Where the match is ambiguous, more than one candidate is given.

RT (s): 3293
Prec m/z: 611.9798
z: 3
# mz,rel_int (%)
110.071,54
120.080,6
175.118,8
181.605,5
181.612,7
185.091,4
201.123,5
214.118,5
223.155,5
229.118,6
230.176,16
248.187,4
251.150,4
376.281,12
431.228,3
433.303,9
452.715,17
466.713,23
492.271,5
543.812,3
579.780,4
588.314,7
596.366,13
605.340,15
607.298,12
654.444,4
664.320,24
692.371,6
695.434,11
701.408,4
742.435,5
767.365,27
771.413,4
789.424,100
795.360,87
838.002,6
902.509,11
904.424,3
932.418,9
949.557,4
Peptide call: [TMT6plex]-FDDGMHLPSPYGIR (0.99)
Modifications: a TMT 6/10/11-plex tag on the N-terminus; Molecular formula: C80[13C]4H125N20[15N]O23S; Theoretical neutral mass: 1832.9082 Da; Explained intensity: 75%; Cleavages seen: 9 of 13; Stretches of unproven order: F1-D2, P10-I13
Peak identities: 110.071 = imm(H), 120.080 = imm(F), 175.118 = y1, 185.091 = internal PS, 223.155 = internal HL-CO, 251.150 = internal HL, 431.228 = internal PYGI, 466.713 = b6++, 492.271 = b2, 588.314 = y5-NH3, 605.340 = y5, 607.298 = b3, 664.320 = b4, 692.371 = y6, 767.365 = a5, 771.413 = y7-H2O, 789.424 = y7, 795.360 = b5, 902.509 = y8, 904.424 = a6, 932.418 = b6

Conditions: Origin (species): Escherichia coli. The sample: strain: DH5-alpha; material: cell lysate digest; medium: LB broth. Digest: trypsin. The mass spectrometer used was Orbitrap Fusion, with HCD as the fragmentation method.